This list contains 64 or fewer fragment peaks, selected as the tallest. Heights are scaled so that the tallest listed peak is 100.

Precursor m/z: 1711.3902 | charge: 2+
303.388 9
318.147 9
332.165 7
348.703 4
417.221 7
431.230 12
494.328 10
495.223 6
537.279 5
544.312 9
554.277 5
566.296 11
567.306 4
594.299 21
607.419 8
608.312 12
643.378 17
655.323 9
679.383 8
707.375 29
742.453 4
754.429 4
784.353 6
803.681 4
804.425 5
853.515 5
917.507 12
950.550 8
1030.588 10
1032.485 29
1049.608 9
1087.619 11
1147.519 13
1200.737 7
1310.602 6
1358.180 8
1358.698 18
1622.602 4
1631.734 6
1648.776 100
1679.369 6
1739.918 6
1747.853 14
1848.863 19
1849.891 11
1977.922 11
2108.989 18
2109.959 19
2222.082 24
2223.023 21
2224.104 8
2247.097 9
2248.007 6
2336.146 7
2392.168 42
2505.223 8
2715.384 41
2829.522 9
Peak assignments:
- y3, 417.22
- y4, 554.28
- y5, 655.32
- y8, 1032.49
- y9, 1147.52
- y10, 1310.60
- y13, 1648.78
- y14, 1747.85
- y15, 1848.86
- y16, 1977.92
- y17, 2108.99
- y18, 2222.08
- y20, 2392.17
- y21, 2505.22
- y23, 2715.38
- y23^2+, 1358.18
- b3, 318.15
- b4, 431.23
- b5, 594.30
- b6, 707.38
- b7, 804.43
- b8, 917.51
- b9, 1030.59
- b10, 1087.62
- y13-NH3, 1631.73
- b6-CH4SO, 643.38
- b8-CH4SO, 853.52
- a5, 566.30
- a6, 679.38
- precursor-CH4SO^2+, 1679.37
- int AM[Oxidation]L, 332.17
- int AM[Oxidation]LY, 495.22
- int PLIGII, 607.42
Best match: VAM[Oxidation]LYLPLIGIIMETVPQLYDFTETHNQR
Probability: 0.99
Modified residues: oxidation on M3; Precursor mass error: +5.7 ppm; Intensity explained: 72%; Bonds covered: 20 of 28; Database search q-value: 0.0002; Species: Homo sapiens

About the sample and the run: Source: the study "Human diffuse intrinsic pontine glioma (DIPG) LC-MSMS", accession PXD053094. The origin of the sample is Homo sapiens. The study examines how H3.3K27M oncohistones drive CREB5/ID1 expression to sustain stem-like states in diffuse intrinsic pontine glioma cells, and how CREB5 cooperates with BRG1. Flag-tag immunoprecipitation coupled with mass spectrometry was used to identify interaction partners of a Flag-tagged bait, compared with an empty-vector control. enzyme=trypsin. Tandem mass spectra were obtained on Q Exactive HF by means of HCD fragmentation.